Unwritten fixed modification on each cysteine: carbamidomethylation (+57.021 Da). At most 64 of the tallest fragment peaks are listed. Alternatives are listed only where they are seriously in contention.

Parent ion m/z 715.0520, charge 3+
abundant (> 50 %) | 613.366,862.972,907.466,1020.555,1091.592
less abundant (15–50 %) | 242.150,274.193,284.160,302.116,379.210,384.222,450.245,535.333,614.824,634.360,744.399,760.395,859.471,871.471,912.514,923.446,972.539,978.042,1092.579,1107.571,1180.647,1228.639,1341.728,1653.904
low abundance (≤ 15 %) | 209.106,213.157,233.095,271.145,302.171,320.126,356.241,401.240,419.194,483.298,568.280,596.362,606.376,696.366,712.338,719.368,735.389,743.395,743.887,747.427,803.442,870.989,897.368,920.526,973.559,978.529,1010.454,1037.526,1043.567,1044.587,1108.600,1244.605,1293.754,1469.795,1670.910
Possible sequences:
1) STMVAALGALHALYMPLEVR (confident, 99%)
Mods: none | Calculated mass: 2142.1330 Da | Matched intensity: 52% | Bonds covered: 13 of 19 | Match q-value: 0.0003 | Neutral mass: 2142.134 Da
Labelled peaks: 233.10 int(TM) | 242.15 int(VAA) | 274.19 y2 | 302.12 b3-H2O | 320.13 b3 | 379.21 int(GALH) | 419.19 b4 | 613.37 y5 | 614.82 y10++ | 735.39 y13++ | 744.40 y6 | 862.97 y16++ | 907.47 y7 | 912.51 y17++ | 978.04 y18++ | 1020.56 y8 | 1091.59 y9 | 1228.64 y10 | 1341.73 y11 | 1469.80 y13 | 1653.90 y15

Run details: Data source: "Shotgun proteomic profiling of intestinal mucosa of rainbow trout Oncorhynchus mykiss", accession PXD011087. Organism: Oncorhynchus mykiss. Sample conditions: material: posterior intestinal mucosa; treatment: Yersinia ruckeri biotype 2 (A7959-11) bath exposure; time: 3 days post exposure; extract: FASP tryptic digest. Digestion was done with trypsin. Recorded on TripleTOF 5600.